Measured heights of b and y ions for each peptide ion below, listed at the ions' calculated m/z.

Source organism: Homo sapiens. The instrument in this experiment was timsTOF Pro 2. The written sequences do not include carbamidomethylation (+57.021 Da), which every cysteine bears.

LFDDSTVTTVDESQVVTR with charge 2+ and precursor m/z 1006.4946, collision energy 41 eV
[
261.160/60 <b2>
276.167/55 <y2>
375.235/84 <y3>
376.187/59 <b3>
491.214/68 <b4>
578.246/67 <b5>
602.362/88 <y5>
679.293/100 <b6>
689.394/99 <y6>
778.362/82 <b7>
818.437/61 <y7>
879.409/11 <b8>
933.464/95 <y8>
980.457/24 <b9>
1032.532/33 <y9>
1133.580/100 <y10>
1234.627/61 <y11>
1333.696/46 <y12>
]

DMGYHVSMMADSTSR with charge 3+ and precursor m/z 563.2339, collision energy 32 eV
[
262.151/29 <y2>
450.231/39 <y4>
565.258/26 <y5>
604.218/45 <b5>
611.271/26 <y11(2+)>
636.295/100 <y6>
703.287/28 <b6>
721.314/29 <y13(2+)>
767.335/27 <y7>
790.319/43 <b7>
898.376/22 <y8>
921.359/23 <b8>
985.408/41 <y9>
1052.400/23 <b9>
1084.476/23 <y10>
]

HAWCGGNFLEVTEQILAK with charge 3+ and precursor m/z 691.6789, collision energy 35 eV
[
783.299/52 <b7>
802.467/100 <y7>
901.535/37 <y8>
930.368/32 <b8>
1030.578/23 <y9>
1143.662/22 <y10>
1172.494/67 <b10>
]

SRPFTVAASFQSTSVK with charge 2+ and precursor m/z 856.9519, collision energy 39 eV
[
488.262/100 <b4>
649.352/29 <y6>
688.378/42 <b6>
759.415/48 <b7>
796.420/49 <y7>
830.452/56 <b8>
883.452/79 <y8>
]

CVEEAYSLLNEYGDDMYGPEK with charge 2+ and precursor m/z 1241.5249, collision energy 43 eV
[
373.208/69 <y3>
389.149/36 <b3>
430.230/100 <y4>
518.192/76 <b4>
589.229/69 <b5>
593.293/56 <y5>
724.333/18 <y6>
752.292/51 <b6>
839.324/31 <b7>
954.387/62 <y8>
1011.409/18 <y9>
1065.492/62 <b9>
1174.472/11 <y10>
1303.515/31 <y11>
1308.578/8 <b11>
1417.558/32 <y12>
1530.642/9 <y13>
]